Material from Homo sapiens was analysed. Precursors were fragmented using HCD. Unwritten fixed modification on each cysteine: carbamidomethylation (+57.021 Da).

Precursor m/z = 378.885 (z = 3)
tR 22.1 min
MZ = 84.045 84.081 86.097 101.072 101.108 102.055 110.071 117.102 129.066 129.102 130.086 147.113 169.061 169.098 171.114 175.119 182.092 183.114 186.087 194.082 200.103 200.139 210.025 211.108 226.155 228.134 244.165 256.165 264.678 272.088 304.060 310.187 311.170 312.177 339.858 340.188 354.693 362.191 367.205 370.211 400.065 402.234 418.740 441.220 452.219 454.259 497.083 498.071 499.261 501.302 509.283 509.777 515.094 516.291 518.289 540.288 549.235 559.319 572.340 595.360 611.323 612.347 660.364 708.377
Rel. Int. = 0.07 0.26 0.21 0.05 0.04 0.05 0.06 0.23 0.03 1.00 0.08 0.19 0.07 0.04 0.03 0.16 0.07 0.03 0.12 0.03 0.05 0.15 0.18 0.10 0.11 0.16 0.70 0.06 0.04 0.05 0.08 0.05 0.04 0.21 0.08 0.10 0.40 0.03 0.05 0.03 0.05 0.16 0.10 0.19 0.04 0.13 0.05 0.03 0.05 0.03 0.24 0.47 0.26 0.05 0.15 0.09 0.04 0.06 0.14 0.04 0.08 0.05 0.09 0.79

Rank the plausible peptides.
{"VQAKPAVEHR": 0.99}

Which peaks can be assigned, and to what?
| m/z | ion |
|---|---|
| 708.377 | y6 |
| 509.777 | y9-NH3 2+ |
| 354.693 | y6 2+ |
| 84.081 | imm. K-NH3 |
| 509.283 | y9-H2O 2+ |
| 312.177 | y2 |
| 441.220 | y3 |
| 228.134 | b2 |
| 175.119 | y1 |
| 518.289 | y9 2+ |
| 200.139 | a2 |
| 454.259 | y8 2+ |
| 418.740 | y7 2+ |
| 211.108 | b2-NH3 |
| 540.288 | y4 |
| 611.323 | y5 |
| 84.045 | imm. E-H2O |
| 110.071 | imm. H |
| 102.055 | imm. E |
| 101.072 | imm. Q |
| 595.360 | b6 |
| 101.108 | imm. K |

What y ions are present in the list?
y1, y2, y3, y4, y5, y6, y7, y8 and y9.

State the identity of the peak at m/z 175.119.
m/z 175.119: y1, the last residue (R), charge 1+.